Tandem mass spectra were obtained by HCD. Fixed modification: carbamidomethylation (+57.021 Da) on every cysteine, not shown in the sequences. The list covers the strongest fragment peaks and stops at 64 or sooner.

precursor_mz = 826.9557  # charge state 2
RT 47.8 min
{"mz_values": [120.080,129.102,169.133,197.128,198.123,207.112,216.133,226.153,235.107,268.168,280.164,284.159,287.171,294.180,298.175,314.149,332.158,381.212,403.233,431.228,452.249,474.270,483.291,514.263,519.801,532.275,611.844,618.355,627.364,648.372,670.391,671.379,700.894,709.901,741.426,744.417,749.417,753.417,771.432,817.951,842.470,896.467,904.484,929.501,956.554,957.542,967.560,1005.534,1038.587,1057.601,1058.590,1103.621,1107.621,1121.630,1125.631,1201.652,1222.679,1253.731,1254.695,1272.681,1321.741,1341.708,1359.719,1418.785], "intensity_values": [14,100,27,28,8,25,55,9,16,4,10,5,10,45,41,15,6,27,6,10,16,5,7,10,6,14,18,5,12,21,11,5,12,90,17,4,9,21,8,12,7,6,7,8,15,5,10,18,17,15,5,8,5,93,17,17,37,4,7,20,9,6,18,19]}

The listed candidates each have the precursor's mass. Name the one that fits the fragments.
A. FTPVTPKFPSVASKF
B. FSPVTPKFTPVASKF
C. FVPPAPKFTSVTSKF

Option: B; peptide: FSPVTPKFTPVASKF.

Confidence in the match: confident, 99%
Interpreted peaks: immonium F = 120.08, int PV-CO = 169.13, int PV = 197.13, int SK-H2O = 198.12, a2 = 207.11, int SK = 216.13, int PK = 226.15, b2 = 235.11, int PVT-H2O = 280.16, int SPV = 284.16, int ASK = 287.17, y2 = 294.18, int PVT = 298.18, b3-H2O = 314.15, b3 = 332.16, y3 = 381.21, a4 = 403.23, b4 = 431.23, y4 = 452.25, int TPKF = 474.27, int PVASK = 483.29, b5-H2O = 514.26, b5 = 532.28, y11^2 = 611.84, y6 = 648.37, int PVTPKF = 670.39, y13-H2O^2 = 700.89, y13^2 = 709.90, b14^2 = 744.42, y7 = 749.42, y14^2 = 753.42, p-H2O^2 = 817.95, b8 = 904.48, b9 = 1005.53, y10-H2O = 1103.62, y10 = 1121.63, b11 = 1201.65, y11 = 1222.68, b12-H2O = 1254.70, b12 = 1272.68, y12 = 1321.74, b13-H2O = 1341.71, b13 = 1359.72, y13 = 1418.79